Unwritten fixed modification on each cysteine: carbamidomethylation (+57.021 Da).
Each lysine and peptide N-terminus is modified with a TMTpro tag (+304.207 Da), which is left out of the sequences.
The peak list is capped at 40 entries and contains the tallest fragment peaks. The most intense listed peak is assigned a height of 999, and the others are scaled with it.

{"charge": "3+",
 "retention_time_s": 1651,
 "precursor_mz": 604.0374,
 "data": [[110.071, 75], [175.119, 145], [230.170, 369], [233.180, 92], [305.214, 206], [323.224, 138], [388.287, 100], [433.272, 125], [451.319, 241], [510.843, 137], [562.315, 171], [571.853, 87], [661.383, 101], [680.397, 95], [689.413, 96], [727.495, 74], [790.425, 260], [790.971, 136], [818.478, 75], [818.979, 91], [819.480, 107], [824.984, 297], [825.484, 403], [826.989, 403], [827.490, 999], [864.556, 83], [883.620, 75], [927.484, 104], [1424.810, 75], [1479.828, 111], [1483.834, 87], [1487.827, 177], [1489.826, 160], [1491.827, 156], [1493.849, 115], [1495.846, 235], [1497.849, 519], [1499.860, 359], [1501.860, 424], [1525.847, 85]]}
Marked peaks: 451.32 = y1 +K | 883.62 = y2 +K | 510.84 = y3++ +H | 689.41 = y6++ +EVE | 433.27 = b1 +Q | 562.32 = b2 +E | 661.38 = b3 +V | 790.43 = b4 +E | 927.48 = b5 +H | 680.40 = b6++ +K | 110.07 = immonium H | 305.21 = whole tag
Top candidate: QEVEHKK
How sure: confident
Modified residues: only the fixed ones; Elemental formula: C62[13C]21H139N15[15N]6O22; Monoisotopic mass: 1809.0930 Da; Error: -1.5 ppm; Explained intensity: 22%; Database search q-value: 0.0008; From protein: Myosin-11 (MYH11, P35749); Precursor neutral mass: 1809.090 Da; Order not shown by the fragments: none

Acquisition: The sample derives from Homo sapiens. The proteins underwent trypsin digestion. Instrument and fragmentation method: Orbitrap Exploris 480, HCD.